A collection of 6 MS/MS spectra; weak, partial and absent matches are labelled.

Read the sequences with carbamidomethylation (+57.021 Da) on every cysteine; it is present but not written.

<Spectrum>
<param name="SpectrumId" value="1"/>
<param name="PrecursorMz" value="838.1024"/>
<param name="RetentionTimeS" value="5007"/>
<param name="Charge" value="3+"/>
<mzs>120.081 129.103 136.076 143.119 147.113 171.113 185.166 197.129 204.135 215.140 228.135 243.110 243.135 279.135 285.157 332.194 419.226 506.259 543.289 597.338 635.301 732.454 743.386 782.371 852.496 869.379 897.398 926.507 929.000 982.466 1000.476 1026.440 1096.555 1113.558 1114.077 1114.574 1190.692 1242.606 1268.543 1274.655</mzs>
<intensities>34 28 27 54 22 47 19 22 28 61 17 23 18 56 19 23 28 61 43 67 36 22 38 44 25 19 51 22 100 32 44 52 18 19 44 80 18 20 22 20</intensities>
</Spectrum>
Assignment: GLNPDGTPALSTLGGFSPASKPSSPR as its M+1 isotope (uncertain)
Peak assignments: [(543.29, "y5+"), (926.51, "y9+"), (1274.66, "y13+"), (929.00, "y19++"), (1114.08, "y23++"), (171.11, "b2+"), (285.16, "b3+"), (143.12, "a2+"), (228.14, "int. LGG"), (120.08, "Imm-F"), (1114.57, "y23++ iso1")]

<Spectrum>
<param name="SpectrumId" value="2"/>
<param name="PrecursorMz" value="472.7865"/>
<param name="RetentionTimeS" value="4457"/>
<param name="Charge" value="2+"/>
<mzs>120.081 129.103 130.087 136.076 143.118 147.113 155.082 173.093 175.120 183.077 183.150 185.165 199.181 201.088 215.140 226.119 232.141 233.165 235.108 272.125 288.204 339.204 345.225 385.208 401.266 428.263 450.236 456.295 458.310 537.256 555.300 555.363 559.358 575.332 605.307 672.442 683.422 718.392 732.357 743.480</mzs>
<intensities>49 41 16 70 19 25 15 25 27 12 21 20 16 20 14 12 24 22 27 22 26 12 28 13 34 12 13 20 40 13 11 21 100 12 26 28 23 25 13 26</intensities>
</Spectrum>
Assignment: EAATLLVAR as its M+1 isotope (probable) or EAALTLVAR as its M+1 isotope (outside chance)
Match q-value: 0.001
Protein: NHS-like protein 2 (NHSL2, Q5HYW2)
Protein positions: 437-445
Species: Homo sapiens
Peak assignments (best match): [(175.12, "y1+"), (345.23, "y3+"), (458.31, "y4+"), (672.44, "y6+"), (743.48, "y7+"), (201.09, "b2+"), (272.13, "b3+"), (183.08, "b2-H2O+"), (173.09, "a2+")]

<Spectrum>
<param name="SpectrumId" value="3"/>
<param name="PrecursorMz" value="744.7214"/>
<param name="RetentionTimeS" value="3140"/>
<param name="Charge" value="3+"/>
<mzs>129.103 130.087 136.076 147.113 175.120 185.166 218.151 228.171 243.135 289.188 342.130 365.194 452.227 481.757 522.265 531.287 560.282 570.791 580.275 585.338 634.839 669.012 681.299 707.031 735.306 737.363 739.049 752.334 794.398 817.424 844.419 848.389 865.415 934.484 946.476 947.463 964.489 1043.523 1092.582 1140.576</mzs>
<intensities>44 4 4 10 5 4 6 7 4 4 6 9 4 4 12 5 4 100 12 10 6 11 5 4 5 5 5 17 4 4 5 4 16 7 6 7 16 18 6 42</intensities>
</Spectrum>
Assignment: INHSN(deam)NAIVKPPEMTPQAAAK (uncertain) or INHSNN(deam)AIVKPPEMTPQAAAK (uncertain)
Protein: Splicing regulatory glutamine/lysine-rich protein 1 (SREK1, Q8WXA9)
Protein positions: 137-157
Species: Homo sapiens
Peak assignments (best match): [(147.11, "y1+"), (218.15, "y2+"), (289.19, "y3+"), (585.34, "y6+"), (817.42, "y8+"), (946.48, "y9+"), (1043.52, "y10+"), (522.27, "y10++"), (1140.58, "y11+"), (570.79, "y11++"), (634.84, "y12++"), (934.48, "y18++"), (669.01, "y19+++"), (707.03, "y20+++"), (365.19, "b3+"), (452.23, "b4+"), (681.30, "b6+"), (752.33, "b7+"), (865.42, "b8+"), (964.49, "b9+"), (1092.58, "b10+"), (129.10, "y1-H2O+"), (130.09, "y1-NH3+"), (735.31, "b7-NH3+"), (848.39, "b8-NH3+"), (947.46, "b9-NH3+"), (739.05, "precursor-NH3+++"), (228.17, "int. VK")]

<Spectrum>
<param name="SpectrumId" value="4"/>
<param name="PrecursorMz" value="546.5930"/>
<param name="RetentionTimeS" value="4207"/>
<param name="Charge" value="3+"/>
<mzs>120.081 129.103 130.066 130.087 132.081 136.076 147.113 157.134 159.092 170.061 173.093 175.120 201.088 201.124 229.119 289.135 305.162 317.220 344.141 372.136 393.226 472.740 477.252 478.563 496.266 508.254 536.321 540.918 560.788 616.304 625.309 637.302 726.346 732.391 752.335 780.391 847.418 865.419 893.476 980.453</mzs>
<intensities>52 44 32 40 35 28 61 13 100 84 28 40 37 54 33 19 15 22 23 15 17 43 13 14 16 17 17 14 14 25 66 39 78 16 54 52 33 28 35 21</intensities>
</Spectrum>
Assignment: WW(ox)EEERYPEGIK (probable)
Error: +3.0 ppm
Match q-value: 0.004
Protein: DNA topoisomerase 1 (TOP1, P11387)
Protein positions: 205-216
Species: Homo sapiens
Peak assignments: [(147.11, "y1+"), (317.22, "y3+"), (496.27, "y8++"), (560.79, "y9++"), (625.31, "y10++"), (726.35, "y11++"), (129.10, "y1-H2O+"), (130.09, "y1-NH3+"), (616.30, "y10-H2O++"), (540.92, "precursor-NH3+++"), (136.08, "Imm-Y"), (159.09, "Imm-W")]

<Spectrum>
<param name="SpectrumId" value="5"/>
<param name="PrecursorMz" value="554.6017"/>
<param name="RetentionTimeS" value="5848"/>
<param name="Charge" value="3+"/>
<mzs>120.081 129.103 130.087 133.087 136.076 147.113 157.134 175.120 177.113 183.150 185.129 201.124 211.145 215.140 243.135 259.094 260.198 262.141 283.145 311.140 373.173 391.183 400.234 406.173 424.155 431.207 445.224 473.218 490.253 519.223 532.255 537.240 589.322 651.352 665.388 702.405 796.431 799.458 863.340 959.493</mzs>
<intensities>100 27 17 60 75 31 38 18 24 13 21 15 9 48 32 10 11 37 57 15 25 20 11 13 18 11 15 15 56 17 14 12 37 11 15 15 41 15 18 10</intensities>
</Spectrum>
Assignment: IEEVPELPLVVEDK with an iron(III) ion in place of three protons (+52.911 Da); the site is not settled (probable)
Protein: Large ribosomal subunit protein uL4 (RPL4, P36578)
Protein positions: 144-157
Species: Homo sapiens
Peak assignments: [(147.11, "y1+"), (262.14, "y2+"), (391.18, "y3+"), (490.25, "y4+"), (589.32, "y5+"), (702.41, "y6+"), (799.46, "y7+"), (400.23, "y7++"), (243.14, "b2+"), (863.34, "b7+"), (129.10, "y1-H2O+"), (130.09, "y1-NH3+"), (373.17, "y3-H2O+"), (215.14, "a2+")]

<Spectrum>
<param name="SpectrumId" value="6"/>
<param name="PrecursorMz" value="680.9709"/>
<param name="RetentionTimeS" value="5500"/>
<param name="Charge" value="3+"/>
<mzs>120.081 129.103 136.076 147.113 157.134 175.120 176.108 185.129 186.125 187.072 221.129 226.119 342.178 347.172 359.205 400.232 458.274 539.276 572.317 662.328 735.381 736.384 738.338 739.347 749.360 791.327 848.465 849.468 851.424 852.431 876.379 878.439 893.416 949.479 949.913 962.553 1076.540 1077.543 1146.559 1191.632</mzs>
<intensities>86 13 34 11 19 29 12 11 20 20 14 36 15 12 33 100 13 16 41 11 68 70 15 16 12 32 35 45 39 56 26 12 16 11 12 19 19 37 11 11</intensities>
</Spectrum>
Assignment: AAFGISDSYVDGSSFDPQR and a sodium ion in place of a proton (+21.982 Da), position not fixed by the fragments (probable)
Protein: Serine/arginine repetitive matrix protein 2 (SRRM2, Q9UQ35)
Protein positions: 137-155
Species: Homo sapiens
Peak assignments: [(175.12, "y1+"), (400.23, "y3+"), (893.42, "y8+"), (791.33, "y14++"), (876.38, "y16++"), (949.91, "y17++"), (347.17, "b4+"), (120.08, "Imm-F"), (136.08, "Imm-Y")]

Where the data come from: Organism: Homo sapiens. Sample conditions: strain: A375 melanoma cell line; material: cells; extract: streptavidin enrichment of biotinylated proteins. The peptides result from digestion with trypsin. Spectra were recorded on Q Exactive using HCD fragmentation.